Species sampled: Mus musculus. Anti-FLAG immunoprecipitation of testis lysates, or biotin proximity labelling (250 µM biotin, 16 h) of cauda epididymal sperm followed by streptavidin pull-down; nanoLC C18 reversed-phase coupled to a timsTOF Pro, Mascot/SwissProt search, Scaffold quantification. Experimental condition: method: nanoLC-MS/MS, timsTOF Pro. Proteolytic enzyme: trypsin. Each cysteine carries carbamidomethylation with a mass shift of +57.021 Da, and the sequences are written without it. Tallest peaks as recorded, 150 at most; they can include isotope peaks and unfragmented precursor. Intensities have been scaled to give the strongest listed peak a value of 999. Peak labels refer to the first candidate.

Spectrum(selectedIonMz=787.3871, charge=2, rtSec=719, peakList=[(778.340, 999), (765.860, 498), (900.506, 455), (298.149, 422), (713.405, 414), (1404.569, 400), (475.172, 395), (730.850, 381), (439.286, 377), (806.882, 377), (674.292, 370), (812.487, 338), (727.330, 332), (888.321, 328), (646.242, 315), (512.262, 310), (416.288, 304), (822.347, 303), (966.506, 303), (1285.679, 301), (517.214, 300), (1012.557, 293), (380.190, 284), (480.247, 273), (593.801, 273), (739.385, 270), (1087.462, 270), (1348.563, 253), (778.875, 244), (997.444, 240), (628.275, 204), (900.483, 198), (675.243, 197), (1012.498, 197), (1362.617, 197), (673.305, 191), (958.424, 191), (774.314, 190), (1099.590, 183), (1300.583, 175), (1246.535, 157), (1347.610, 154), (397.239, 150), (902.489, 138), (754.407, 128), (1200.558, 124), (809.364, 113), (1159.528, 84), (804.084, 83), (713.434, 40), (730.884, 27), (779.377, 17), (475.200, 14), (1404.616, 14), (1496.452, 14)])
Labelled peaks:
475.17 b3
812.49 y8
416.29 y4
1285.68 y12
1012.56 y10
778.88 precursor-NH3(2+)
1099.59 y11
779.38 precursor-NH3(2+) iso1
First choice: CQWSEADAPLAVVK
Estimated probability: 0.90
Also possible: -
Formula: C69H108N18O22S
Calculated mass: 1572.7606 Da
Error: -0.6 ppm
Explained intensity: 15%
Backbone bonds with an ion: 5 of 13
Measured neutral mass: 1572.760 Da